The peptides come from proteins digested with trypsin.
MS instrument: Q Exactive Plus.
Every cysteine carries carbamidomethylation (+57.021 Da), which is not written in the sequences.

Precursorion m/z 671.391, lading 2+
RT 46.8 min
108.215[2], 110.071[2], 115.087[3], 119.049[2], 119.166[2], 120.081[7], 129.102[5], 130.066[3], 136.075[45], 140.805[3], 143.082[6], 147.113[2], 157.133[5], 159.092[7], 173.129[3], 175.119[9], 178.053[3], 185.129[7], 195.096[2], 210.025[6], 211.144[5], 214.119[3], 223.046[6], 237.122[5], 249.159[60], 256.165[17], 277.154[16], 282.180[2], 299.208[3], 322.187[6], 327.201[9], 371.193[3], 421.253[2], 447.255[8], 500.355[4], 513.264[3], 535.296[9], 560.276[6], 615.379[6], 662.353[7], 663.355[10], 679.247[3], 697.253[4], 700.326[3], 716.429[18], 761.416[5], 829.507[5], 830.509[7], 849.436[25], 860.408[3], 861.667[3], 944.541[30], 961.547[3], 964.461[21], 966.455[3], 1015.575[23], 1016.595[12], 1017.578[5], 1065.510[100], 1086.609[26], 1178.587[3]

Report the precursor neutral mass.
In daltons, 1340.767, from (m/z − 1.00728) × 2.

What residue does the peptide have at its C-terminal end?
R, that is, arginine.

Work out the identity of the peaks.
175.119 -> y1 +R | 500.355 -> y4 +VII | 615.379 -> y5 +D | 716.429 -> y6 +T | 829.507 -> y7 +I | 944.541 -> y8 +D | 1015.575 -> y9 +A | 1086.609 -> y10 +A | 143.082 -> b2 +AA | 256.165 -> b3 +L | 327.201 -> b4 +A | 513.264 -> b6 +AD | 535.296 -> y10-NH3(2+) | 115.087 -> a2 | 299.208 -> a4 | 371.193 -> internal LAAD

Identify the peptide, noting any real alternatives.
AALAADITDVIIR (prob. 0.99)